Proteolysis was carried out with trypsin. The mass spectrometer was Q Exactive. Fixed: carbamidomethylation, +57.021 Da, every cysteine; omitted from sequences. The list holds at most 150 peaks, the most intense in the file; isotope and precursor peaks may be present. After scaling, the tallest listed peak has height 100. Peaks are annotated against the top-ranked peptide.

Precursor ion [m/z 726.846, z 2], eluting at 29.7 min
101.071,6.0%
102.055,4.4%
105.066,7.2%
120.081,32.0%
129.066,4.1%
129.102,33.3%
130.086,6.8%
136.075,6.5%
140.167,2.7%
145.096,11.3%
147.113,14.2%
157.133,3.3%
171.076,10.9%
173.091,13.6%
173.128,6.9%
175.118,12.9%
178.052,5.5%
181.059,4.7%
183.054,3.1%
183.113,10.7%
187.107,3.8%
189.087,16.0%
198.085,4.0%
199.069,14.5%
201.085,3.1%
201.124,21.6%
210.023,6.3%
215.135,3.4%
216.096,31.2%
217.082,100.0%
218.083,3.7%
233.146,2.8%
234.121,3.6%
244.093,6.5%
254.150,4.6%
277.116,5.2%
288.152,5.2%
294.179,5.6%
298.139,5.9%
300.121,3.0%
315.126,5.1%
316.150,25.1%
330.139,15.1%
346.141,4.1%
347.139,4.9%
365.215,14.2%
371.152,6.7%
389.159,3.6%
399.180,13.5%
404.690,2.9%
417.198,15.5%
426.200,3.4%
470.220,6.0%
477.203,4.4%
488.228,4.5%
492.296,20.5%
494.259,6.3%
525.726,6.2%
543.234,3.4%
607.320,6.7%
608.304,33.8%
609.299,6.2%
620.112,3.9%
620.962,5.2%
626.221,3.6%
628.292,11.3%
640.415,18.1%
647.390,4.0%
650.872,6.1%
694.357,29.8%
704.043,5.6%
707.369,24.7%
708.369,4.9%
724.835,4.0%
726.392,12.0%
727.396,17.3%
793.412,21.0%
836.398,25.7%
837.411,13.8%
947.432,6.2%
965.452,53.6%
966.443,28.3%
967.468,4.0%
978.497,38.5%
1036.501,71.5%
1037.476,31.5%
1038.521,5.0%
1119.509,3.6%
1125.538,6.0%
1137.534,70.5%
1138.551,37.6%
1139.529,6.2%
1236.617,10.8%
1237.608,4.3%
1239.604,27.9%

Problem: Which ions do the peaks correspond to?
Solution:
y1 +K: 147.113
y2 +F: 294.179
y3 +A: 365.215
y4 +E: 494.259
y5 +N: 608.304
y6 +V: 707.369
y7 +E: 836.398
y8 +E: 965.452
y9 +A: 1036.501
y10 +T: 1137.534
y11 +V: 1236.617
b2 +TD: 217.082
b3 +V: 316.150
b4 +T: 417.198
b5 +A: 488.228
y1-H2O: 129.102
y1-NH3: 130.086
y8-H2O: 947.432
y10-H2O: 1119.509
b2-H2O: 199.069
b3-H2O: 298.139
b4-H2O: 399.180
b5-H2O: 470.220
a2: 189.087
a3: 288.152
int(TA-CO): 145.096
int(TA): 173.091
int(VT-CO): 173.128
int(VT-H2O): 183.113
int(AE): 201.085
int(VT): 201.124
int(NE-CO): 216.096
int(NE): 244.093
int(NEA): 315.126
imm(E): 102.055
imm(F): 120.081
b2 M+1: 218.083
y6 M+1: 708.369

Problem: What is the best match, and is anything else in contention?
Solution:
* TDVTAEEVNEAFK [0.99]